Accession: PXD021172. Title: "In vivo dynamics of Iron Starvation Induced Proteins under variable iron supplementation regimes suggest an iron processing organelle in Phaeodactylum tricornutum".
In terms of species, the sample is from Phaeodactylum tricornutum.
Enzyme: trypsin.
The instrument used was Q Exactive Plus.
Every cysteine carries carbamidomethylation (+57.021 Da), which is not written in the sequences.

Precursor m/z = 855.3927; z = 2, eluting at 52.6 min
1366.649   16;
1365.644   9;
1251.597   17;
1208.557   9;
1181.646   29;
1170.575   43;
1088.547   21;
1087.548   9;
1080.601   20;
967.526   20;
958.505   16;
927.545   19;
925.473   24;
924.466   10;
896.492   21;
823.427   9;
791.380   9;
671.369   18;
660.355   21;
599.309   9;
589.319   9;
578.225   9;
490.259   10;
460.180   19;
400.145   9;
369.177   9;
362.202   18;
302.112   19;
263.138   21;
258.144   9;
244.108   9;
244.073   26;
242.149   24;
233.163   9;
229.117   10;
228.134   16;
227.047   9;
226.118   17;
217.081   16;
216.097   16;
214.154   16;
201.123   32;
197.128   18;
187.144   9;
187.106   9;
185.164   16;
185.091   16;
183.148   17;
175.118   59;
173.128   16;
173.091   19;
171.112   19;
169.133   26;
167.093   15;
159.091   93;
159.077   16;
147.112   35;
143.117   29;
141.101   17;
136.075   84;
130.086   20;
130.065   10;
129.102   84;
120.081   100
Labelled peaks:
* 129.102 = y1-18
* 130.086 = y1-17
* 136.075 = imm. Y
* 147.112 = y1
* 159.077 = b2
* 159.091 = imm. W
* 258.144 = y2-17
* 362.202 = y3
* 460.180 = b4
* 490.259 = y4
* 589.319 = y5
* 660.355 = y6
* 823.427 = y7
* 924.466 = y8
* 1087.548 = y9
* 1365.644 = y11
Peptide call: TGWDYYTYAVQSQK, probability 0.99
PTMs: none
Calculated monoisotopic mass: 1708.7733 Da
Mass error: -1.4 ppm
Intensity explained: 32%
Cleavages seen: 11 of 13
From protein: Uncharacterized protein (PTTT1_LOCUS17672, A0A8J9S7D4)
Residues the ladder does not order: T1-G2, S12-Q13